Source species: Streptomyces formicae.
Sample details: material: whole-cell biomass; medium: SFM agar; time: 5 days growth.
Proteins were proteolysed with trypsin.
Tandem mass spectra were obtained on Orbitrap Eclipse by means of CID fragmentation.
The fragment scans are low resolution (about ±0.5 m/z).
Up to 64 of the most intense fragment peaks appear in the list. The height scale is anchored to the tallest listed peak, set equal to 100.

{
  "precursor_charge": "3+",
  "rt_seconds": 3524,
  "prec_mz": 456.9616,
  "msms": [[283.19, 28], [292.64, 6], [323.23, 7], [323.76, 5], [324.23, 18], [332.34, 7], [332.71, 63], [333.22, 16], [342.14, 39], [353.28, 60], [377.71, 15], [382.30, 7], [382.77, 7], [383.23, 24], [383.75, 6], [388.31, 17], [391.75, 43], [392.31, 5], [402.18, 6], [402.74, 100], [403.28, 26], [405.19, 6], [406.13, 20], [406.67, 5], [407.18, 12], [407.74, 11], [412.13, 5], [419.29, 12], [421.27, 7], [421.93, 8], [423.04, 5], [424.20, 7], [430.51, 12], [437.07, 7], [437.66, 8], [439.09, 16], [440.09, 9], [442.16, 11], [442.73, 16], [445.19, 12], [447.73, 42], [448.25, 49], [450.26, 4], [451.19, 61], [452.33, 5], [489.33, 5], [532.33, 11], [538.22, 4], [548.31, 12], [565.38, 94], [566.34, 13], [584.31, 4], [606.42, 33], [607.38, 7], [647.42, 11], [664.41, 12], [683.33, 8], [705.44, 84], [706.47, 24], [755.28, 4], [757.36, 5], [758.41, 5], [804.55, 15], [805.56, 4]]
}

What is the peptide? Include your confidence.
#1 [TMTpro]-STLVVNK[TMTpro] (confidence 0.99)

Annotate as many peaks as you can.
y2	565.38
y2^2	283.19
y3	664.41
y3^2	332.71
y4^2	382.30
y5^2	439.09
y6^2	489.33
b1	392.31
b3	606.42
b4	705.44
b4^2	353.28
b5	804.55
b5^2	402.74
y2-17	548.31
y3-17	647.42
y2 isotope	566.34
b3 isotope	607.38
b4 isotope	706.47
b5 isotope	805.56

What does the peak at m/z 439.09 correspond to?
The peak at m/z 439.09 is y5^2: the last 5 residues (LVVNK), charge 2+.